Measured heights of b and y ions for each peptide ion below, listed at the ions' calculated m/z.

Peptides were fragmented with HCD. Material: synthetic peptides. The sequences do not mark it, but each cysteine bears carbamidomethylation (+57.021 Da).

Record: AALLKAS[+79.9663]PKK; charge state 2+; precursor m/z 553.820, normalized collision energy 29
1035.596	4.0 [y9]
964.559	28.0 [y8]
960.528	17.0 [b9]
851.475	64.0 [y7]
738.391	73.0 [y6]
735.380	9.0 [b7]
610.296	29.0 [y5]
568.382	11.0 [b6]
539.259	12.0 [y4]
518.302	26.0 [y9^2]
497.345	6.0 [b5]
482.783	57.0 [y8^2]
426.241	19.0 [y7^2]
372.261	70.0 [y3]
369.250	26.0 [b4]
275.208	7.0 [y2]
256.166	100.0 [b3]
147.113	53.0 [y1]
143.081	30.0 [b2]

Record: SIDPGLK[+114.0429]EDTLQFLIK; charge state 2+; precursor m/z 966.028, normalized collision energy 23
1615.905	1.0 [y13]
1411.706	1.0 [b12]
1348.747	6.0 [y10]
1283.648	1.0 [b11]
1106.609	6.0 [y9]
1069.516	1.0 [b9]
977.567	3.0 [y8]
954.489	1.0 [b8]
892.975	1.0 [b15^2]
865.970	26.0 [y14^2]
862.540	2.0 [y7]
836.433	2.0 [b14^2]
825.446	3.0 [b7]
808.456	100.0 [y13^2]
648.408	1.0 [y5]
583.309	4.0 [b6]
520.349	1.0 [y4]
470.225	1.0 [b5]
373.281	2.0 [y3]
316.150	1.0 [b3]
260.197	2.0 [y2]

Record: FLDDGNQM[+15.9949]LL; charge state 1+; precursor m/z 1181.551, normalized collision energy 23
1050.456	100.0 [b9]
937.372	58.0 [b8]
921.398	30.0 [y8]
806.371	14.0 [y7]
790.337	48.0 [b7]
691.344	16.0 [y6]
662.278	8.0 [b6]
634.323	8.0 [y5]
520.280	21.0 [y4]
392.221	8.0 [y3]

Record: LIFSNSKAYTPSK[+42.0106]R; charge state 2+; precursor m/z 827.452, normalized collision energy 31
1427.728	30.0 [y12]
1280.659	25.0 [y11]
1193.627	20.0 [y10]
1079.584	34.0 [y9]
1024.546	3.0 [b9]
992.552	32.0 [y8]
864.457	100.0 [y7]
861.483	12.0 [b8]
793.420	64.0 [y6]
770.910	15.0 [y13^2]
714.367	70.0 [y12^2]
662.351	6.0 [b6]
640.833	25.0 [y11^2]
630.357	35.0 [y5]
597.317	4.0 [y10^2]
529.309	58.0 [y4]
496.780	3.0 [y8^2]
461.276	3.0 [b4]
374.244	9.0 [b3]
227.175	36.0 [b2]
175.119	11.0 [y1]

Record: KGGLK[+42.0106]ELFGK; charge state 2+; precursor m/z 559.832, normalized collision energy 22
990.562	100.0 [y9]
972.551	15.0 [b9]
933.540	9.0 [y8]
915.530	34.0 [b8]
768.461	19.0 [b7]
763.435	8.0 [y6]
655.377	19.0 [b6]
593.329	7.0 [y5]
526.335	6.0 [b5]
495.785	6.0 [y9^2]
464.287	20.0 [y4]
356.229	5.0 [b4]
351.203	17.0 [y3]
204.134	32.0 [y2]
186.124	15.0 [b2]
147.113	11.0 [y1]

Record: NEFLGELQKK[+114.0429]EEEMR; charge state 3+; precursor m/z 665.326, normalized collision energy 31
1490.727	2.0 [y11]
1304.663	3.0 [y9]
1191.579	7.0 [y8]
1063.520	11.0 [y7]
940.465	5.0 [y14^2]
935.425	18.0 [y6]
931.452	3.0 [b8]
875.943	85.0 [y13^2]
803.393	21.0 [b7]
802.409	74.0 [y12^2]
745.867	100.0 [y11^2]
717.356	12.0 [y10^2]
693.287	14.0 [y5]
652.835	21.0 [y9^2]
596.293	5.0 [y8^2]
564.245	7.0 [y4]
532.264	8.0 [y7^2]
504.245	2.0 [b4]
468.216	2.0 [y6^2]
435.202	6.0 [y3]
391.161	35.0 [b3]
306.159	13.0 [y2]
244.093	46.0 [b2]
175.119	6.0 [y1]

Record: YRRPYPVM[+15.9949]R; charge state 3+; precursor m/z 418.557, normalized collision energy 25
778.392	22.8 [y6]
681.339	4.3 [y5]
545.801	4.3 [y8^2]
540.276	70.7 [b8^2]
518.276	100.0 [y4]
476.273	18.5 [b3]
467.750	16.3 [y7^2]
466.759	59.8 [b7^2]
421.223	19.6 [y3]
417.224	4.3 [b6^2]
389.699	17.4 [y6^2]
368.698	27.2 [b5^2]
322.154	6.5 [y2]
320.172	5.4 [b2]
259.641	30.4 [y4^2]
238.640	98.9 [b3^2]
175.119	44.6 [y1]